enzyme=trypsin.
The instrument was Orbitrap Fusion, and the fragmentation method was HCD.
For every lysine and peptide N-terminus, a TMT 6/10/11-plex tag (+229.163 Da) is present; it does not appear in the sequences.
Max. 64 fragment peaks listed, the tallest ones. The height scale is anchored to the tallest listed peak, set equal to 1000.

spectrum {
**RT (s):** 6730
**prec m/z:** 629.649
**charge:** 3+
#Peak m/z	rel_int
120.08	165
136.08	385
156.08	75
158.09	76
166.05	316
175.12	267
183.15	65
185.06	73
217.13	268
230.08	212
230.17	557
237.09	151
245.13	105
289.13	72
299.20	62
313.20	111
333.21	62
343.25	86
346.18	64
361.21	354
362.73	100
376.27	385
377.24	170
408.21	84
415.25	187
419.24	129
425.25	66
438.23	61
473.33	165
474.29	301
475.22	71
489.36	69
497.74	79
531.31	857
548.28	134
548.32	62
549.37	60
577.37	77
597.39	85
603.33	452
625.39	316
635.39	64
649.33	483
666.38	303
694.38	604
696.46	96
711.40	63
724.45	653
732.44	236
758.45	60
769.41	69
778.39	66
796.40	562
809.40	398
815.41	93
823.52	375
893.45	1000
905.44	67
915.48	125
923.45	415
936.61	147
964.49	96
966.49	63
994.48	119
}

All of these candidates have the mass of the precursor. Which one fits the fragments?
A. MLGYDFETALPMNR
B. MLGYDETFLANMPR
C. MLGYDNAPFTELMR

Pick C, MLGYDNAPFTELMR. Matches (b and y ions) = 6 for A, 6 for B and 14 for C.

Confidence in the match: high
Fragment ions: 120.08 [immonium F]; 136.08 [immonium Y]; 158.09 [y1-NH3]; 175.12 [y1]; 217.13 [PF-CO internal]; 230.08 [DN internal]; 230.17 [whole tag]; 245.13 [PF internal]; 289.13 [y2-NH3]; 333.21 [a1]; 346.18 [PFT internal]; 361.21 [b1]; 419.24 [y3]; 438.23 [y7-H2O^2]; 474.29 [b2]; 475.22 [PFTE internal]; 531.31 [b3]; 548.28 [y4]; 649.33 [y5]; 666.38 [a4]; 694.38 [b4]; 778.39 [y6-H2O]; 796.40 [y6]; 809.40 [b5]; 893.45 [y7]; 905.44 [b6-H2O]; 923.45 [b6]; 964.49 [y8]; 966.49 [a7]; 994.48 [b7]